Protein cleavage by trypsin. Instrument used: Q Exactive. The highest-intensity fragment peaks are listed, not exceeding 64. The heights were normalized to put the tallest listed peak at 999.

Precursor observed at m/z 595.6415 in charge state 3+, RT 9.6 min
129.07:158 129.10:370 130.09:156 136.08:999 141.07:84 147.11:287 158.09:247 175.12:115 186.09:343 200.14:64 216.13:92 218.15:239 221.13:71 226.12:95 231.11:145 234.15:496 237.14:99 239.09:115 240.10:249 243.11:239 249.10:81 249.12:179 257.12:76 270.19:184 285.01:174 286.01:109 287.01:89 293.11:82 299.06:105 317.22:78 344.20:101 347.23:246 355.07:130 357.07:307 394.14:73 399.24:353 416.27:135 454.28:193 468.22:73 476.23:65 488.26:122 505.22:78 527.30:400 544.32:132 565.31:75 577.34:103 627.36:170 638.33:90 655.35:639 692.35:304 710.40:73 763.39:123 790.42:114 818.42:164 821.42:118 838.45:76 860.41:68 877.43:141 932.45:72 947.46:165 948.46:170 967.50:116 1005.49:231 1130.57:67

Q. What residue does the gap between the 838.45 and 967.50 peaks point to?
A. Taking the difference yields 129.05, in agreement with glutamate (E), residue mass 129.04.

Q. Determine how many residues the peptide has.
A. Its length is 14 residues.

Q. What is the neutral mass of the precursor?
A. Multiplying (m/z − 1.00728) by 3 gives a neutral mass of 1783.903 Da.

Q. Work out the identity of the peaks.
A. y1 147.11; y2 218.15; y3 317.22; y4 454.28; y7 838.45; y8 967.50; y9 1130.57; b2 270.19; b3 399.24; b4 527.30; b5 655.35; b6 818.42; b7 947.46; y1-H2O 129.10; y1-NH3 130.09; y2-H2O 200.14; y5-NH3 565.31; y7-NH3 821.42; b5-NH3 638.33; a5 627.36; a6 790.42; Imm-Y 136.08; b7 isotope 948.46

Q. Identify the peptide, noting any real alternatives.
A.
1. RLEQQYEQQQHVAK (99%)